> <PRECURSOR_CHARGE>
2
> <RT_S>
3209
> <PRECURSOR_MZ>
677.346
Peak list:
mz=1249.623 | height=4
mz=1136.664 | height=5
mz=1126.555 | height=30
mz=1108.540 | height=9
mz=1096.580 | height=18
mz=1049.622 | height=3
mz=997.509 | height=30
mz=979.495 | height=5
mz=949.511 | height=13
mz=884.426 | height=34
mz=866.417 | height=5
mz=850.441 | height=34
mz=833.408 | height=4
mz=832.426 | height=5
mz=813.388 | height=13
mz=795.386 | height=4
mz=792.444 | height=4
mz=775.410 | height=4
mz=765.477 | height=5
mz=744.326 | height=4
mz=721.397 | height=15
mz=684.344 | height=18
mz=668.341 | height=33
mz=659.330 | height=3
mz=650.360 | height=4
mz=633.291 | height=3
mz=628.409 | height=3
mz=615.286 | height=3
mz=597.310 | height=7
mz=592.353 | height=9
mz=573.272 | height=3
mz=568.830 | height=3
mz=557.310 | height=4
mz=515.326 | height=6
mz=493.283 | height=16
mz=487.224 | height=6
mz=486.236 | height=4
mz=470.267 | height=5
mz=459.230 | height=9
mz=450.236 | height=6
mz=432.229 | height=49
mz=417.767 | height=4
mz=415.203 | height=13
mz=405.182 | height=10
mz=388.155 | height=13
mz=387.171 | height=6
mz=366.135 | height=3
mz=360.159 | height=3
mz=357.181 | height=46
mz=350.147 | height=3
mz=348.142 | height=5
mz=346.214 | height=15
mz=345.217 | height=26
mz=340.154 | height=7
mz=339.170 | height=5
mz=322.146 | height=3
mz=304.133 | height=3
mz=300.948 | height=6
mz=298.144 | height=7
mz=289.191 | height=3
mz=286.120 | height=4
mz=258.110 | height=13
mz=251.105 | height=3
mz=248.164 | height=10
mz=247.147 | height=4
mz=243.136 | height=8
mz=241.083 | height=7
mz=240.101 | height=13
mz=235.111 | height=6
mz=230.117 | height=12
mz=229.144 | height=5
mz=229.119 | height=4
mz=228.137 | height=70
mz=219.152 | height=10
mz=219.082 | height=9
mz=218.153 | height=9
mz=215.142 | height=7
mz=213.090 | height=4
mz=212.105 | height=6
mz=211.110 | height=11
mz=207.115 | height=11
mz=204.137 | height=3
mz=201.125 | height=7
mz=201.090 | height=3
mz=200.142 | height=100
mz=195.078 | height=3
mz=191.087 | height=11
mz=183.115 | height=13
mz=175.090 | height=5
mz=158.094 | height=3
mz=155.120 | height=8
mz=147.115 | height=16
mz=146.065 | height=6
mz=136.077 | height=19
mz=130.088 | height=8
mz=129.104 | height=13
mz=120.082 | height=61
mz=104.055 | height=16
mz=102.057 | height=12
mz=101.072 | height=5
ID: QEFVEEVFGAAK
Chance of being right: 0.99
Calculated mass: 1352.6612 Da | Intensity explained: 42% | Bond coverage: 10 of 11 | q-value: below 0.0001 | Order not shown by the fragments: Q1-E2
Fragment annotation:
y2-H2O	200.142
immonium F	120.082
y8	850.441
prec-H2O²⁺	668.341
y10	1096.580
y1	147.115
y5	493.283
y4	346.214
y7	721.397
y1-H2O	129.104
b3-NH3	388.155
b2	258.110
y9	949.511
b2-H2O	240.101
a2	230.117
immonium E	102.057
b3	405.182
y6	592.353
y2	218.153
y1-NH3	130.088
b2-NH3	241.083
y2-NH3	201.125
b4-NH3	487.224
b3-H2O	387.171
y8-H2O	832.426
a1	101.072
y8-NH3	833.408
b6-H2O	744.326
b4-H2O	486.236
b5-H2O	615.286
y3	289.191
b5	633.291
Probably co-isolated: MSFSDYYSGVQHIGIPTK/3 at m/z 677.34, with b2 219.082, y2 248.164, y3 345.217, y5 515.326, y6 628.409, y10 1049.622, y11 1136.664

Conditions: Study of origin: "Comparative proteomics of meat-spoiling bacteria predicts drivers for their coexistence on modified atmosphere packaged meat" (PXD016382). The sample: material: bacterial cells; medium: meat simulation medium; time: exponential growth phase. For digestion, trypsin was used. The fragmentation method was HCD, and the measurements were made on Q Exactive HF-X.